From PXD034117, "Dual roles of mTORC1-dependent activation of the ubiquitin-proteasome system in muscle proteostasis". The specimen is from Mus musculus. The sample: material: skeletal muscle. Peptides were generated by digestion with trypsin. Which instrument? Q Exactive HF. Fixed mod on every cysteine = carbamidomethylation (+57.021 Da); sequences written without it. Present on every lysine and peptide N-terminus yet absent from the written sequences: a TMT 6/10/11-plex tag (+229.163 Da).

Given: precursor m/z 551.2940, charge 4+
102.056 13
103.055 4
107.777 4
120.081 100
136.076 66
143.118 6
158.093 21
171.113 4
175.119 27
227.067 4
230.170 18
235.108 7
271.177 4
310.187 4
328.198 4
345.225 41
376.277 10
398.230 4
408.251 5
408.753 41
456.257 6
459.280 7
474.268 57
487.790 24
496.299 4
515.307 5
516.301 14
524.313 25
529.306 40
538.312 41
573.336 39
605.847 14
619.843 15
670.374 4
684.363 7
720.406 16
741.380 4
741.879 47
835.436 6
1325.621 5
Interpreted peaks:
y1 +R 175.119
y3 +GL 345.225
y4 +E 474.268
y5 +V 573.336
y6 +F 720.406
y7 +D 835.436
b3^2 +NKD 408.753
b4^2 +T 459.280
b5^2 +G 487.790
b6^2 +T 538.312
b7^2 +Y 619.843
b8^2 +E 684.363
b9^2 +D 741.879
y1-NH3 158.093
y2-NH3 271.177
y3-NH3 328.198
y4-H2O 456.257
b6-H2O^2 529.306
internal-GL-CO 143.118
internal-GL 171.113
immonium E 102.056
immonium F 120.081
immonium Y 136.076
tag ion 230.170
Sequences that fit:
- NKDTGTYEDFVEGLR (very high)
PTMs: only the fixed ones | Error: +4.5 ppm | Matched intensity: 85% | Backbone bonds with an ion: 11 of 14 | Protein: Myosin light chain 3 (Myl3, P09542) | Position in protein: 133-147 | Taxon: Mus musculus | Observed mass: 2201.147 Da